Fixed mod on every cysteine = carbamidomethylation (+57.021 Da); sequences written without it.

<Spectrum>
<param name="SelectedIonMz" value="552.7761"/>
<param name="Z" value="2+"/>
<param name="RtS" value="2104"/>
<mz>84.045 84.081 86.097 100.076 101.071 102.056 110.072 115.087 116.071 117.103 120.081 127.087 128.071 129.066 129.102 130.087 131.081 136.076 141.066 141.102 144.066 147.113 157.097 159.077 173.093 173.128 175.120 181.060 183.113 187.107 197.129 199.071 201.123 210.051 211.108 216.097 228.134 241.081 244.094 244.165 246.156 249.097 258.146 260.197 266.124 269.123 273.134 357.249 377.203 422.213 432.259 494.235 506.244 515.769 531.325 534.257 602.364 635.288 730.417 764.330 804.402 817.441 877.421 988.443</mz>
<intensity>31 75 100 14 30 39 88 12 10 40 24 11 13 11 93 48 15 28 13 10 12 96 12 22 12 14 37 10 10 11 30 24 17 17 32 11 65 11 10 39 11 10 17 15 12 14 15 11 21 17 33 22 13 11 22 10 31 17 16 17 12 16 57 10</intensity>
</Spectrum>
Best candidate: VQLEEETEK
Chance of being right: 99%
Other possibilities: none
Monoisotopic mass: 1103.5346 Da | Share of listed intensity explained: 48% | Backbone bonds with an ion: 6 of 8
Ion assignments:
84.05 imm. E-H2O
84.08 imm. K-NH3
86.10 imm. L/I
101.07 imm. Q
102.06 imm. E
129.10 y1-H2O
130.09 y1-NH3
147.11 y1
211.11 b2-NH3
228.13 b2
258.15 y2-H2O
377.20 y3
494.24 y8-H2O(2+)
506.24 y4
635.29 y5
764.33 y6
877.42 y7
988.44 y8-NH3
Probably mixed in: ESASQAVGTVR (2+), giving y1 175.12, y4 432.26, y5 531.33, y6 602.36, y7 730.42

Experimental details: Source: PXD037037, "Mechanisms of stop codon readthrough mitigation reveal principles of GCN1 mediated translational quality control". Organisms in this study: Caenorhabditis elegans and Homo sapiens. For digestion, trypsin was used. Spectra were recorded on Q Exactive HF using HCD fragmentation.